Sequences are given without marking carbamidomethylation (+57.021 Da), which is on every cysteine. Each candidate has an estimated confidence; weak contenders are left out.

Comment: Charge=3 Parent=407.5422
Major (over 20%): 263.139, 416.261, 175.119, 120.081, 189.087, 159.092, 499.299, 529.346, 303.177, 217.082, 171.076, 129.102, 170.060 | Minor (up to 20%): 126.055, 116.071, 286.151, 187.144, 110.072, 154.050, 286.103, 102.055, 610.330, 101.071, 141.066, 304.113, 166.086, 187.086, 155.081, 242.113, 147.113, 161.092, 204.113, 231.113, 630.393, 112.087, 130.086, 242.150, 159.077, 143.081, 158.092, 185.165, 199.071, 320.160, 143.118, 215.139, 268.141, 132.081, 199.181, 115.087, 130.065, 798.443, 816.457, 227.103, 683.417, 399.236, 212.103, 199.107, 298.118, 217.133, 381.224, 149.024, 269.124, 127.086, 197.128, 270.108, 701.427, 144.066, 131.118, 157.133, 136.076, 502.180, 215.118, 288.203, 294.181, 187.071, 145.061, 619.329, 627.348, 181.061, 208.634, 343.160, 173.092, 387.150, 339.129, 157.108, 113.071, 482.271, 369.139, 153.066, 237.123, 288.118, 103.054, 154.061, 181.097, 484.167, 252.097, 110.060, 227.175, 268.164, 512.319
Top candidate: SESTDATLLQR (prob. 0.99)
PTMs: none
Calculated mass: 1219.6044 Da
Error: +0.3 ppm
Share of listed intensity explained: 37%
Cleavages seen: 9 of 10
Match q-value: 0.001
Organism: Synechococcus elongatus
Neutral mass: 1219.605 Da
Annotation: Q immonium = 101.071, E immonium = 102.055, R-NH3 immonium = 112.087, y1-H2O = 157.108, y1-NH3 = 158.092, y1 = 175.119, a2 = 189.087, b2-H2O = 199.071, y3++ = 208.634, b2 = 217.082, int TDA-H2O = 270.108, b3-H2O = 286.103, y2-NH3 = 286.151, int TDA = 288.118, y2 = 303.177, b3 = 304.113, b4-H2O = 387.150, y3-NH3 = 399.236, y3 = 416.261, b5-H2O = 502.180, y4-NH3 = 512.319, y4 = 529.346, y5 = 630.393, y6-H2O = 683.417, y6 = 701.427, y7-H2O = 798.443, y7 = 816.457

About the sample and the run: Origin (species): Synechococcus elongatus PCC 7942 = FACHB-805. The study examines how thylakoid membranes and photosynthetic complexes are formed in the cyanobacterium Synechococcus elongatus PCC 7942. Thylakoid biogenesis was modulated by light: cultures were grown 14 days under growth light or high light, then the high-light culture was moved to low light for 5 days. Thylakoid membrane proteomes were compared across these stages by label-free quantification. Recorded for this sample: strain: PCC 7942; material: isolated thylakoid membranes; genotype: wild type; medium: BG11; treatment: growth light (40 µmol photons m-2 s-1); time: 14 days. Enzymatic digestion was performed using trypsin. Instrument: Q Exactive.